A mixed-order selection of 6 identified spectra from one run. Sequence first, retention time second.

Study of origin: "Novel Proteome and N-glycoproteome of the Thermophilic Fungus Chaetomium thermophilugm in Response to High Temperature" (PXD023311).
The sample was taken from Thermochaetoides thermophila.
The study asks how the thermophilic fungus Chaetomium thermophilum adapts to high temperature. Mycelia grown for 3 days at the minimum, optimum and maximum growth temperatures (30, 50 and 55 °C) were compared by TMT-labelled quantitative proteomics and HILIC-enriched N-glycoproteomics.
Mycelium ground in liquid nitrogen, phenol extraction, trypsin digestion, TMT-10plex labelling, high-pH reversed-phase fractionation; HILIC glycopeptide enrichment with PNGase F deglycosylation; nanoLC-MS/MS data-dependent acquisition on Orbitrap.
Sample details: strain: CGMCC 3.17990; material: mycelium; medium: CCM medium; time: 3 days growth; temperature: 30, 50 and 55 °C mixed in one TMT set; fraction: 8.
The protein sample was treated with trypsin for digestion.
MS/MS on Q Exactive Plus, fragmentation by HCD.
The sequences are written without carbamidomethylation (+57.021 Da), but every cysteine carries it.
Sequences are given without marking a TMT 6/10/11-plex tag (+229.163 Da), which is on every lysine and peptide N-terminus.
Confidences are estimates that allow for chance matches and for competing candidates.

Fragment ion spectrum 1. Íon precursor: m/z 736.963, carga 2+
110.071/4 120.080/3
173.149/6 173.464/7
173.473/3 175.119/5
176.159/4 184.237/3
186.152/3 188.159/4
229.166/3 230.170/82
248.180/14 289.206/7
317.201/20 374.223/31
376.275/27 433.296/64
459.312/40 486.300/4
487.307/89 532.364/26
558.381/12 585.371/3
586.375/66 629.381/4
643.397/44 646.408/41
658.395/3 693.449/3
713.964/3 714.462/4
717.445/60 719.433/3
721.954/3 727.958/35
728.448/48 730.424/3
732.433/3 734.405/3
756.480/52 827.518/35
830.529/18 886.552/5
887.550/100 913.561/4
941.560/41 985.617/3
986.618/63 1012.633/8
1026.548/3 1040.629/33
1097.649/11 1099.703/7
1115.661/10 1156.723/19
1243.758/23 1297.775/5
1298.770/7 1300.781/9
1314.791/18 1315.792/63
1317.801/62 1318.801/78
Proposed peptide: SGIVGLANVGK (0.99)
Assignments:
whole tag 230.170
a1 289.206
b1 317.201
b2 374.223
y1 376.275
y2 433.296
a3 459.312
b3 487.307
y3 532.364
a4 558.381
b4 586.375
y4-17 629.381
b5 643.397
y4 646.408
y5 717.445
precursor-18^2+ 727.958
precursor-17^2+ 728.448
b6 756.480
b7 827.518
y6 830.529
y7 887.550
a8 913.561
b8 941.560
y8 986.618
a9 1012.633
b9 1040.629
b10 1097.649
y9 1099.703
y10 1156.723
RT (min): 23.2

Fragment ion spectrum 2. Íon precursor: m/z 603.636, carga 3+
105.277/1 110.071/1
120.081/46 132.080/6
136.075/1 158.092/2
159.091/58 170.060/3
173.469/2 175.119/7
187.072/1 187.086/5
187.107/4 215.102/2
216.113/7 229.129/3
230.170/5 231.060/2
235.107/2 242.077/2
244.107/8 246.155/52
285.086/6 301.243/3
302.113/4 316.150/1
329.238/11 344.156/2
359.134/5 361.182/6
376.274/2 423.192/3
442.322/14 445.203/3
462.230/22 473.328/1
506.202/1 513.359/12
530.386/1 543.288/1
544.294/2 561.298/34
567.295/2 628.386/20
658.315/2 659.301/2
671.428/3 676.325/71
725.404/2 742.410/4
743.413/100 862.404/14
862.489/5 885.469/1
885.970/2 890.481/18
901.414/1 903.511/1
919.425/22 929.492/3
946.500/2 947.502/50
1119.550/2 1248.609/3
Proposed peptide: VLADDFGWDVTDAR (0.99)
Assignments:
imm(F) 120.081
y1-17 158.092
imm(W) 159.091
y1 175.119
internal AD 187.072
internal DV-28 187.107
internal DV 215.102
internal GW-28 216.113
y2-17 229.129
whole tag 230.170
internal DD 231.060
internal GW 244.107
y2 246.155
a1 301.243
internal WD 302.113
internal DVT 316.150
b1 329.238
y3-17 344.156
internal GWD 359.134
y3 361.182
y7-17^2+ 423.192
b2 442.322
y4-17 445.203
y4 462.230
internal DFGW 506.202
b3 513.359
y5-18 543.288
y5 561.298
b4 628.386
y6-18 658.315
y6-17 659.301
y6 676.325
b5-18 725.404
b5 743.413
y7 862.404
a6 862.489
b6 890.481
y8-18 901.414
y8 919.425
b7-18 929.492
b7 947.502
b9 1248.609
RT (min): 31.8

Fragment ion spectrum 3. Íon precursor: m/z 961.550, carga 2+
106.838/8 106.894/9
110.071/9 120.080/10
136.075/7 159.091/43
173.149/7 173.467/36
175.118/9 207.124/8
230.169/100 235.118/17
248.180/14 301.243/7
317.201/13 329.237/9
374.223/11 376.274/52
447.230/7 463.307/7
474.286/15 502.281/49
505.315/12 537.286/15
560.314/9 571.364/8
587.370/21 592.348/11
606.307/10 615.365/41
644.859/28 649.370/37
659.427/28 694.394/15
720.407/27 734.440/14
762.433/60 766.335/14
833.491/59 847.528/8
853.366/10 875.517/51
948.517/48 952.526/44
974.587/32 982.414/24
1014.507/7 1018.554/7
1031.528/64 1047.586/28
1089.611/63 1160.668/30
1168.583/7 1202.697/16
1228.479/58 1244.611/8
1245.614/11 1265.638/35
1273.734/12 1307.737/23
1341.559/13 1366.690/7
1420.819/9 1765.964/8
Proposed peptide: SGQLFLVDLAGSEK (0.99)
Assignments:
imm(F) 120.080
whole tag 230.169
b1 317.201
b2 374.223
y1 376.274
a3 474.286
b3 502.281
y2 505.315
a4 587.370
y3 592.348
b4 615.365
y4 649.370
y5 720.407
a5 734.440
b5 762.433
y6 833.491
b6 875.517
y7 948.517
b7 974.587
y8 1047.586
b8 1089.611
y9 1160.668
b9 1202.697
b10 1273.734
y10 1307.737
y11 1420.819
RT (min): 31.9

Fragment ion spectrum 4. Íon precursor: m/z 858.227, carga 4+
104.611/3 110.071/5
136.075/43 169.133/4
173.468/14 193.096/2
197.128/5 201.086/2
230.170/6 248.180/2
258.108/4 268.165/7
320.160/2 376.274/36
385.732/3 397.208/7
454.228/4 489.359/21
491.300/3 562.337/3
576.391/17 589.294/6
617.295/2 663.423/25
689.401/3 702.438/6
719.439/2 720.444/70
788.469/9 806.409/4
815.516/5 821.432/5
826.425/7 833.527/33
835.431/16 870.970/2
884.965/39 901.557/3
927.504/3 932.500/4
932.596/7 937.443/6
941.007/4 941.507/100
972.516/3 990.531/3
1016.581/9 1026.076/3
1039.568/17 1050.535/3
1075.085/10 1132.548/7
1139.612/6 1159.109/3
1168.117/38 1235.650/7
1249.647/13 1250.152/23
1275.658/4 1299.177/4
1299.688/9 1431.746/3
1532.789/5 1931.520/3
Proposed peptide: SLTGTVIDSGDGVTHVIPVAEGYVIGSSIK (0.99)
Assignments:
imm(H) 110.071
imm(Y) 136.075
internal PV-28 169.133
internal PV 197.128
internal AE 201.086
whole tag 230.170
internal AEG 258.108
internal PVA 268.165
internal GYV 320.160
y1 376.274
internal PVAE 397.208
internal PVAEG 454.228
y2 489.359
y3 576.391
internal PVAEGY 617.295
y4 663.423
b5 689.401
y5-18 702.438
y5 720.444
b6 788.469
y6-18 815.516
b15-18^2+ 826.425
y6 833.527
b15^2+ 835.431
b16^2+ 884.965
b7 901.557
b17-18^2+ 932.500
y7 932.596
b17^2+ 941.507
b8 1016.581
b19^2+ 1039.568
b20^2+ 1075.085
b21^2+ 1139.612
b22-18^2+ 1159.109
b22^2+ 1168.117
b23^2+ 1249.647
b23^2+ isotope 1250.152
b11 1275.658
b24^2+ 1299.177
b24^2+ isotope 1299.688
b13 1431.746
b14 1532.789
RT (min): 32.0

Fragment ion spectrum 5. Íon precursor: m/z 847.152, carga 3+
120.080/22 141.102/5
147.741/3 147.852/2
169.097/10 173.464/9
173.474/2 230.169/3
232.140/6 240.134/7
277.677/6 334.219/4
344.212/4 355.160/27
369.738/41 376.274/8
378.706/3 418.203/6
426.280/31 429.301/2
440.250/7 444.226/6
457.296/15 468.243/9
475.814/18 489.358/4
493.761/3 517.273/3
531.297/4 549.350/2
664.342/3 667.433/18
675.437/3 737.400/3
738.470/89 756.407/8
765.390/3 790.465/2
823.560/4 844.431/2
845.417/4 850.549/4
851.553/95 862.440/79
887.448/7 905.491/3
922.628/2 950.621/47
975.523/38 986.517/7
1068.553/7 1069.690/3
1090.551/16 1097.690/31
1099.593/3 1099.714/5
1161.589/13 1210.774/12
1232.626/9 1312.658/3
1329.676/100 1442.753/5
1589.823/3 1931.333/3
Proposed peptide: NLPIALVFLPAADIPTFVGEGR (0.99)
Assignments:
imm(F) 120.080
internal PA-28 141.102
internal PA 169.097
whole tag 230.169
y2 232.140
internal PAA 240.134
b1 344.212
internal PAAD 355.160
y4 418.203
a2 429.301
b2 457.296
internal PAADI 468.243
y5 517.273
y6 664.342
b4 667.433
b5 738.470
y7 765.390
a6 823.560
y8-18 844.431
y8-17 845.417
b6 851.553
y8 862.440
a7 922.628
b7 950.621
y9 975.523
a8 1069.690
y10 1090.551
b8 1097.690
y11 1161.589
b9 1210.774
y12 1232.626
y13-17 1312.658
y13 1329.676
y14 1442.753
y15 1589.823
RT (min): 37.4

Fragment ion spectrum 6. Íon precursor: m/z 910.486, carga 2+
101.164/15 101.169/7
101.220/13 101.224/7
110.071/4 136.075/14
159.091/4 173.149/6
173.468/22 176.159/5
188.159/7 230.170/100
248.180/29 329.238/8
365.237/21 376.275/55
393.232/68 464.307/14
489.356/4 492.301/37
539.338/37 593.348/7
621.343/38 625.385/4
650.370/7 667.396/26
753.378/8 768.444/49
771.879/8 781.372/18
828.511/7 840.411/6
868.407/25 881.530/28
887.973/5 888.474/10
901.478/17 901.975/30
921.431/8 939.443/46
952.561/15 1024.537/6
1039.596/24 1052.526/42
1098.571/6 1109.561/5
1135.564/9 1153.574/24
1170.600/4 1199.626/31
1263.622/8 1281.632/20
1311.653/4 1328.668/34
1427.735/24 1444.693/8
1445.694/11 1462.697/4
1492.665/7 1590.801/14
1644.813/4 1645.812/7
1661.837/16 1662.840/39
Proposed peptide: YVECSALTQYK (0.99)
Assignments:
imm(Y) 136.075
whole tag 230.170
a1 365.237
y1 376.275
b1 393.232
a2 464.307
b2 492.301
y2 539.338
a3 593.348
b3 621.343
y3-17 650.370
y3 667.396
a4 753.378
y4 768.444
b4 781.372
a5 840.411
b5 868.407
y5 881.530
precursor-18^2+ 901.478
precursor-17^2+ 901.975
b6-18 921.431
b6 939.443
y6 952.561
a7 1024.537
y7 1039.596
b7 1052.526
b8-18 1135.564
b8 1153.574
y8 1199.626
b9-18 1263.622
b9 1281.632
y9-17 1311.653
y9 1328.668
y10 1427.735
b10 1444.693
b10 isotope 1445.694
RT (min): 22.2